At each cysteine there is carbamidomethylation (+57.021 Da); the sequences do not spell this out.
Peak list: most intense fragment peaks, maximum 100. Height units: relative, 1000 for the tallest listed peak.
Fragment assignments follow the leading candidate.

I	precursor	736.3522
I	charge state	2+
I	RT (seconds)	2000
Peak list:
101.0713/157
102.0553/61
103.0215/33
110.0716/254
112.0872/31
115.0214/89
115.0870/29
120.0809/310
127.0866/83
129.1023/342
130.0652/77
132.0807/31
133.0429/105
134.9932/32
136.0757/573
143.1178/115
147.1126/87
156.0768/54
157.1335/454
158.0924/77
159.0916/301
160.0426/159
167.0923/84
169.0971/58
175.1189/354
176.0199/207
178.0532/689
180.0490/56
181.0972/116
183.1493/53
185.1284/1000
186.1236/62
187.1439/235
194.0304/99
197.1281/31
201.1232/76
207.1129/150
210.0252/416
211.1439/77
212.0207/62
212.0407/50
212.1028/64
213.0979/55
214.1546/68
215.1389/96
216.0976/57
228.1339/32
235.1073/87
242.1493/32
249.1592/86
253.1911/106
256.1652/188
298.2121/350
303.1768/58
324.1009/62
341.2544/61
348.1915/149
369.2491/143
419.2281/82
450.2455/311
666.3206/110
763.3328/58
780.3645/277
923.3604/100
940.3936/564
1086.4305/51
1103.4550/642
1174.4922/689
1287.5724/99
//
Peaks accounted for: 175.1189 = y1, 303.1768 = y2, 450.2455 = y3, 666.3206 = y5, 780.3645 = y6, 940.3936 = y7, 1103.4550 = y8, 1174.4922 = y9, 1287.5724 = y10, 185.1284 = b2, 298.2121 = b3, 369.2491 = b4, 158.0924 = y1-NH3, 763.3328 = y6-NH3, 923.3604 = y7-NH3, 1086.4305 = y8-NH3, 157.1335 = a2, 341.2544 = a4, 207.1129 = AY-CO internal, 216.0976 = NT internal, 235.1073 = AY internal, 256.1652 = AIA internal, 324.1009 = YC internal, 348.1915 = IAY internal, 419.2281 = AIAY internal, 101.0713 = Imm-Q, 112.0872 = Imm-R-NH3, 120.0809 = Imm-F, 133.0429 = Imm-C(cam), 136.0757 = Imm-Y
ID: LAIAYCNTDFQR 99%
Mods: only the fixed ones
Calculated mass: 1470.6925 Da
Precursor error: -1.8 ppm
Intensity explained: 61%
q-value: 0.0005

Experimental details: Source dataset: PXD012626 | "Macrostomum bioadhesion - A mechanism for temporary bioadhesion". The sample material stems from Macrostomum lignano. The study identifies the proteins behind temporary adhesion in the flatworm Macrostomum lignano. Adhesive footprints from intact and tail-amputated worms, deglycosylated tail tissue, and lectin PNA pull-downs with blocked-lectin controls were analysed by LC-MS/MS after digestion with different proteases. Experimental condition: strain: DV1; material: adhesive footprints. Enzyme used for proteolysis: trypsin. The fragmentation method was HCD, and the measurements were made on Q Exactive.